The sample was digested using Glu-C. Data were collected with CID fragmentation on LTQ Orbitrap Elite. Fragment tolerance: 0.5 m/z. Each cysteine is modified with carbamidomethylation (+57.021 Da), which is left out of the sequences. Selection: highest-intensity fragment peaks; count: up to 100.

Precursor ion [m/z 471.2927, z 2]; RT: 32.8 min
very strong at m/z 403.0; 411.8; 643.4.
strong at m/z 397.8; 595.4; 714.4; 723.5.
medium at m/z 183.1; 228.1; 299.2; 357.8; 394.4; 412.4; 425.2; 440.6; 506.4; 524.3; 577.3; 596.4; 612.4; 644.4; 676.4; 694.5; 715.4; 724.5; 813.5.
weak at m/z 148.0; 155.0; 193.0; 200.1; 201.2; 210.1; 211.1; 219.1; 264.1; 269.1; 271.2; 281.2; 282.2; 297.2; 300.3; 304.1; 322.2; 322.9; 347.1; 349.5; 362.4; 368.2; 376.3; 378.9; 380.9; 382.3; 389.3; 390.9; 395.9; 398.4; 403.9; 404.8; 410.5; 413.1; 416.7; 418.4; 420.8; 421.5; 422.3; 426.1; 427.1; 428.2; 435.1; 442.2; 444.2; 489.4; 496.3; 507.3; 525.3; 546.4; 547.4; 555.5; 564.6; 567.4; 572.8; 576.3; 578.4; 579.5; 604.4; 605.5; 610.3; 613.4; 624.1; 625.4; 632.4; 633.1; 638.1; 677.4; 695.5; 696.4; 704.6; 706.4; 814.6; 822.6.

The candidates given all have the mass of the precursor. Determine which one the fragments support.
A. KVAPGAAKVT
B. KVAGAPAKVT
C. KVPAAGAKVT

Answer: A (KVAPGAAKVT). Per candidate, the matched b and y ions number 19 for A, 17 for B and 15 for C.

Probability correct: 99%
Interpreted peaks: 210.1 = b2-H2O | 219.1 = y2 | 228.1 = b2 | 271.2 = a3 | 281.2 = b3-H2O | 282.2 = b3-NH3 | 299.2 = b3 | 322.2 = y7++ | 357.8 = y8++ | 411.8 = b9++ | 489.4 = y5 | 496.3 = a6 | 506.4 = b6-H2O | 524.3 = b6 | 525.3 = b6 M+1 | 546.4 = y6 | 547.4 = y6 M+1 | 577.3 = b7-H2O | 595.4 = b7 | 596.4 = b7 M+1 | 625.4 = y7-H2O | 643.4 = y7 | 644.4 = y7 M+1 | 696.4 = y8-H2O | 706.4 = b8-NH3 | 714.4 = y8 | 715.4 = y8 M+1 | 723.5 = b8 | 724.5 = b8 M+1 | 813.5 = y9 | 814.6 = y9 M+1 | 822.6 = b9